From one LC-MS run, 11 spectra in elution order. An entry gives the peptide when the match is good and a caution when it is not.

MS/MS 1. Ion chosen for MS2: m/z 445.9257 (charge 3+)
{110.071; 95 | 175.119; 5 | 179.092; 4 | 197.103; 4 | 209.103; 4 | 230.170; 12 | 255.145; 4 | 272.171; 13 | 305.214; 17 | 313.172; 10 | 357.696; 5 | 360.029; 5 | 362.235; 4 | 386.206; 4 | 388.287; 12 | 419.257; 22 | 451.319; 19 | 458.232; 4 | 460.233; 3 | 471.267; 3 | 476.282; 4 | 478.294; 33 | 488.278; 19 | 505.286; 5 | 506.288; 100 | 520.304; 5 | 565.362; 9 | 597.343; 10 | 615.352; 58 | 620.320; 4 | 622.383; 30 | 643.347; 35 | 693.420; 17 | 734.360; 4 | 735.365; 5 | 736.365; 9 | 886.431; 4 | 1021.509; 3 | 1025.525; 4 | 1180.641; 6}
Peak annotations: y1 451.319, y2 565.362, y3 622.383, y4 693.420, b1 362.235, b2 419.257, b3 506.288, b4 643.347, b5²⁺ 357.696, b6²⁺ 386.206, b3-H2O 488.278, b4-H2O²⁺ 313.172, a3 478.294, a4 615.352, int HA 209.103, H immonium 110.071, cleaved tag 305.214
Potential peptides:
  (tmtpro)-GGSHAGNK(tmtpro), 99%
Monoisotopic mass: 1334.7552 Da
Cleavages seen: 7 of 7

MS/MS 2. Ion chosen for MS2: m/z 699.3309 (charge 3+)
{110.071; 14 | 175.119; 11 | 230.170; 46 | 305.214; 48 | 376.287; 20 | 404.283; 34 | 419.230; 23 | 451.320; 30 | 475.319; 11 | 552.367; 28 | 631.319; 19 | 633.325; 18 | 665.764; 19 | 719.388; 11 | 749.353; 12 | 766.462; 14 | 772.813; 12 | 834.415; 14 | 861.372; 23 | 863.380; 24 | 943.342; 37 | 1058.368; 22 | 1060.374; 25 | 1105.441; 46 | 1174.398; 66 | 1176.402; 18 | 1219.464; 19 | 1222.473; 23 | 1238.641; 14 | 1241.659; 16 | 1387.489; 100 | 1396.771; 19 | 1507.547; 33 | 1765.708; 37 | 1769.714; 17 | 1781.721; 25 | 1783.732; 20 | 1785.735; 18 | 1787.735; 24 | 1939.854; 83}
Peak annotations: y1 451.320, y2 552.367, y4 766.462, b1 404.283, b2 475.319, b4 719.388, b5 834.415, a1 376.287, cleaved tag 305.214
Potential peptides:
  (tmtpro)-VAEDDEDDDVDTK(tmtpro) with a sodium ion in place of a proton (+21.982 Da); the site is not settled, 40%

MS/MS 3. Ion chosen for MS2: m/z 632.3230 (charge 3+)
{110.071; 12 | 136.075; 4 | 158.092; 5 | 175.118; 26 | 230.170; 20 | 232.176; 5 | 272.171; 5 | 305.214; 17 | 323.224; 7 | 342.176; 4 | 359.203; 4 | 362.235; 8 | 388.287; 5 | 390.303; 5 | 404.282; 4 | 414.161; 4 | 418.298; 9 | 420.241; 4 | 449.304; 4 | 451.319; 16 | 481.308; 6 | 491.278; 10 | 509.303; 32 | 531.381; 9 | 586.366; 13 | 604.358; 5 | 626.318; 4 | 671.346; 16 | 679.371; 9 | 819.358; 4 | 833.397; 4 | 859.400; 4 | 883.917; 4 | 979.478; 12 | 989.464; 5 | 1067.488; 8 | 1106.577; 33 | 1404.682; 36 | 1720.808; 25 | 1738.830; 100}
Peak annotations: y1 175.118, y3 359.203, y6 671.346, y13 1404.682, b2 491.278, b3 604.358, y1-NH3 158.092, y3-NH3 342.176, prec-H2O³⁺ 626.318, cleaved tag 305.214
Potential peptides:
  (tmtpro)-ADLNQGIGEPQSPSR + a sodium ion in place of a proton (+21.982 Da) (site open), 40%

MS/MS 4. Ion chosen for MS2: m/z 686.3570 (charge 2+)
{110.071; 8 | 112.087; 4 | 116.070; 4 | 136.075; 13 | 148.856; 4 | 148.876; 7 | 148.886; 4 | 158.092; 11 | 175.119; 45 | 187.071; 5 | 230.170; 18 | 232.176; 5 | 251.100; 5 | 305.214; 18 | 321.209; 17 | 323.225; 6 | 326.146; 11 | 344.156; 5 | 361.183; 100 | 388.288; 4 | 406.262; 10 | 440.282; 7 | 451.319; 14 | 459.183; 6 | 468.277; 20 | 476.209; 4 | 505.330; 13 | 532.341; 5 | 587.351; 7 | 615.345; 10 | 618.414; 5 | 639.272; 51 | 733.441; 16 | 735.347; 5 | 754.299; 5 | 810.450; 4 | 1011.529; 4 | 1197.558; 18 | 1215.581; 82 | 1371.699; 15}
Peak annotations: y1 175.119, y3 361.183, y4 476.209, y5 639.272, y6 754.299, b1 406.262, b2 505.330, b3 618.414, b4 733.441, b6 1011.529, y1-NH3 158.092, y3-NH3 344.156, y4-NH3 459.183, prec 1371.699, int GE 187.071, R-NH3 immonium 112.087, Y immonium 136.075, cleaved tag 305.214
Potential peptides:
  (tmtpro)-TVIDYN(deam)GER, 99%
Monoisotopic mass: 1370.7002 Da
Cleavages seen: 7 of 8

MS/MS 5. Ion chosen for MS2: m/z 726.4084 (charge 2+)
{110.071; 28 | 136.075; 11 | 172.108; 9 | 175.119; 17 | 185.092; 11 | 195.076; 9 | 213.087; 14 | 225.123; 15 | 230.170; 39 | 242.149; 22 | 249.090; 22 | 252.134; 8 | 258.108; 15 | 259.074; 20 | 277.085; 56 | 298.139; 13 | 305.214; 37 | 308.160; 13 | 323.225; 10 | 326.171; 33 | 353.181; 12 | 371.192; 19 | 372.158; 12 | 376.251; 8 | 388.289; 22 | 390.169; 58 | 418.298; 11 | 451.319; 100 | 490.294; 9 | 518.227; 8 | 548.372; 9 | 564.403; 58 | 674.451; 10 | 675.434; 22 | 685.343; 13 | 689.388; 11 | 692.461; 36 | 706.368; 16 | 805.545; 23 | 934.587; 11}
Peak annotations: y1 451.319, y2 564.403, y3 692.461, y4 805.545, y5 934.587, b2 277.085, b3 390.169, b4 518.227, y3-H2O 674.451, y3-NH3 675.434, b2-CH4SO 213.087, b2-H2O 259.074, b3-CH4SO 326.171, b3-H2O 372.158, a2 249.090, int IQ 242.149, int QE 258.108, int EIQ-H2O 353.181, int EIQ 371.192, cleaved tag 305.214
Potential peptides:
  M(ox)EIQEIQLK(tmtpro), 70%
  M(ox)ELQEIQLK(tmtpro), 30%

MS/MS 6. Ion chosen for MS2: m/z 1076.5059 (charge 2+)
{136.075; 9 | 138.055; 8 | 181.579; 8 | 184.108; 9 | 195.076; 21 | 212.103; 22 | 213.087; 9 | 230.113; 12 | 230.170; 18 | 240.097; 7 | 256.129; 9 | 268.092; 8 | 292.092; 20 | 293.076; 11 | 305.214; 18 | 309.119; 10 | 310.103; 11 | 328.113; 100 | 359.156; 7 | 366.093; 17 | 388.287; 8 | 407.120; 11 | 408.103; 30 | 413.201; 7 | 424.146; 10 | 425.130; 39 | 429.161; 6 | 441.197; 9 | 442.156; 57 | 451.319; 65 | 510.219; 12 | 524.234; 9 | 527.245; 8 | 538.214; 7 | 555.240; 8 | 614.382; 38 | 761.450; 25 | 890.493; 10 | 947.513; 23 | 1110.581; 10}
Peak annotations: y1 451.319, y2 614.382, y3 761.450, y4 890.493, y5 947.513, y6 1110.581, b2 212.103, b4 442.156, b5 555.240, b2-NH3 195.076, b3-H2O 309.119, b3-NH3 310.103, b4-H2O 424.146, b4-NH3 425.130, b5-NH3 538.214, a2 184.108, a5 527.245, int PD 213.087, int TQ 230.113, int PDD 328.113, int TQE 359.156, int PDDI 441.197, Y immonium 136.075, cleaved tag 305.214
Potential peptides:
  NPDDITQEEYGEFYK(tmtpro), 99%
Monoisotopic mass: 2150.9969 Da
Cleavages seen: 9 of 14

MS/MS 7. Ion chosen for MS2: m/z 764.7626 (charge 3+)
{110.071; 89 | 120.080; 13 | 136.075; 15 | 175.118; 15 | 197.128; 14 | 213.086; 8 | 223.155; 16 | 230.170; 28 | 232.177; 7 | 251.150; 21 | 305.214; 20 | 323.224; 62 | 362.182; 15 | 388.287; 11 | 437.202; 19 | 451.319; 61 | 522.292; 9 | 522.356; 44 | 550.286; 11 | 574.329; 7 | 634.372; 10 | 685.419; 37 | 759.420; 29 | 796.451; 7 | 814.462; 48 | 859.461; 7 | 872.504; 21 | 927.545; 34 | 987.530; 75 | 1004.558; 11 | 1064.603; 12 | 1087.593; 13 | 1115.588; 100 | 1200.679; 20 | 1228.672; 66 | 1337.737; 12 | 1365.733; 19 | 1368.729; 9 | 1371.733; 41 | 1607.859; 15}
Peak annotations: y1 451.319, y2 522.356, y3 685.419, y4 814.462, y5 927.545, y6 1064.603, b4 759.420, b5 872.504, b6 987.530, b7 1115.588, b8 1228.672, b9 1365.733, b11 1607.859, y4-H2O 796.451, a7 1087.593, a8 1200.679, a9 1337.737, int LH-CO 223.155, int LH 251.150, H immonium 110.071, Y immonium 136.075, cleaved tag 305.214
Potential peptides:
  (tmtpro)-Q(-nh3)LETIDQLHLEYAK(tmtpro), 65%

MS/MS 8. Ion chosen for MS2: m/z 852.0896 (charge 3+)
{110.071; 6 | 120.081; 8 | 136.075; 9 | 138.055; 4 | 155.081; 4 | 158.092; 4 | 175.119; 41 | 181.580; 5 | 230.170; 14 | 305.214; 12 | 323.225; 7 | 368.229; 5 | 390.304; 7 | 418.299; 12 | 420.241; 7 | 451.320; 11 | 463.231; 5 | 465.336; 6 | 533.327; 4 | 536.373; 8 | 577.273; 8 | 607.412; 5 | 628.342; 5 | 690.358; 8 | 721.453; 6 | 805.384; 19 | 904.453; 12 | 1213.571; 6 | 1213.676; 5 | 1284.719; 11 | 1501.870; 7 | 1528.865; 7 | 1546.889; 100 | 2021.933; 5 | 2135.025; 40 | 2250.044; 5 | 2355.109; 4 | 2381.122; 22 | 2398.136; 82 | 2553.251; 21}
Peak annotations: none made
Potential peptides: no confident match

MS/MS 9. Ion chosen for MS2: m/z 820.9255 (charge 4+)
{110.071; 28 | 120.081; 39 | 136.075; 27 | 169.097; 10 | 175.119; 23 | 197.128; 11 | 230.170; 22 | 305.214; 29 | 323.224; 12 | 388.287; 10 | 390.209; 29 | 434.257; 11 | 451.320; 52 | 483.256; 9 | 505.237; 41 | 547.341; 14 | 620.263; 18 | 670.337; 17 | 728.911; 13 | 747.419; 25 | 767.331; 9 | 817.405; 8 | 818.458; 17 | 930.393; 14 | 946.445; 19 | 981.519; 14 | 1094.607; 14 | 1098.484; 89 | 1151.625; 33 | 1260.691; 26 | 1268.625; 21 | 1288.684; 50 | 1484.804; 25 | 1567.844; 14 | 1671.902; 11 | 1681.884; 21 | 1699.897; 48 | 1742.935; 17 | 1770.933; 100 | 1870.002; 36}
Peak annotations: y1 175.119, y3 390.209, y4 505.237, y5 620.263, y6 767.331, y7 930.393, y9 1098.484, b1 434.257, b2 547.341, b4 747.419, b5 818.458, b6 981.519, b7 1094.607, b8 1151.625, b9 1288.684, b11 1484.804, b13 1699.897, b14 1770.933, b15 1870.002, b12-H2O 1567.844, b13-H2O 1681.884, a9 1260.691, a13 1671.902, a14 1742.935, int PA 169.097, int PV 197.128, int PVTNA 483.256, H immonium 110.071, F immonium 120.081, Y immonium 136.075, cleaved tag 305.214
Potential peptides:
  (tmtpro)-EIAEAYLGHPVTNAVITVPAYFN(deam)DSQR, 99%
Monoisotopic mass: 3279.6736 Da
Cleavages seen: 19 of 26

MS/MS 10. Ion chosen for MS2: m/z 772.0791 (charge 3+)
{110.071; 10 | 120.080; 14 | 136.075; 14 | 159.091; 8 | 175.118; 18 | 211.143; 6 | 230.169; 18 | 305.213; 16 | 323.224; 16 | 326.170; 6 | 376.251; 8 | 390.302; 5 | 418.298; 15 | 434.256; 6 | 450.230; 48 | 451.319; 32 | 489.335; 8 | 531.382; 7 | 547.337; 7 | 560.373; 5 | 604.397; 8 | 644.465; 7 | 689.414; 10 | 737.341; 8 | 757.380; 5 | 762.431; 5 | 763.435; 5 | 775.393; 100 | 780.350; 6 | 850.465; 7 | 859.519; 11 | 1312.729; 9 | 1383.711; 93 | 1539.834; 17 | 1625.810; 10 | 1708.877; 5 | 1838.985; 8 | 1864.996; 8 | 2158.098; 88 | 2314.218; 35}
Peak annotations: y1 175.118, y4 450.230, y7 775.393, y15 1625.810, b1 376.251, b2 489.335, b3 560.373, b4 689.414, b6 859.519, b12 1539.834, b15 1864.996, y7-H2O 757.380, prec 2314.218, int PLD 326.170, Y immonium 136.075, cleaved tag 305.213
Potential peptides:
  (tmtpro)-AIAELGIYPAVDPLDSTSR + a sodium ion in place of a proton (+21.982 Da) (site open), 40%

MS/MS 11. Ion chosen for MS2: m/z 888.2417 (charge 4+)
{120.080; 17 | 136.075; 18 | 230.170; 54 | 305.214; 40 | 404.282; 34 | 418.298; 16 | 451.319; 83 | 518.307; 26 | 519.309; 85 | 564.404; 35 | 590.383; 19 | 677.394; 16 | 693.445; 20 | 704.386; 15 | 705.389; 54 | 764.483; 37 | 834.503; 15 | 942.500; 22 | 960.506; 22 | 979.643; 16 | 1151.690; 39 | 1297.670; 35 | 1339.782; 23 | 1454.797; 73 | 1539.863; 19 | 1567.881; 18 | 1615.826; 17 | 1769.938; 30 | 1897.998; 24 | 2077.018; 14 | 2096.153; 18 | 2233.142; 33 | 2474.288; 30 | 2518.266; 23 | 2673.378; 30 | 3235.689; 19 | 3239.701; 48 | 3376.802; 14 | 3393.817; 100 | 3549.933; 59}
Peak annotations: y1 451.319, y2 564.404, y3 693.445, y4 764.483, y11 1539.863, y16 2096.153, b3 979.643, b5 1151.690, b7 1339.782, b8 1454.797, b9 1567.881, b11 1769.938, b12 1897.998, b15 2233.142, b17 2474.288, b19 2673.378, prec 3549.933, cleaved tag 305.214
Potential peptides:
  (tmtpro)-K(tmtpro)LEGDSTDLSDQIAELQAQIAELK(tmtpro) and a sodium ion in place of a proton (+21.982 Da), position not fixed by the fragments, 90%

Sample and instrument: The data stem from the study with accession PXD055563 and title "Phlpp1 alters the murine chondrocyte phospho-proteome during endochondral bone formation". Species sampled: Mus musculus. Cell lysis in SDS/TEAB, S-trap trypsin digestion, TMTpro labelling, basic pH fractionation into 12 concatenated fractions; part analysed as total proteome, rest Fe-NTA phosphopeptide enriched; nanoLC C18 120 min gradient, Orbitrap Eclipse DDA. Sample conditions: material: chondrocytes; extract: total protein (unenriched); fraction: 05. Cleavage enzyme: trypsin.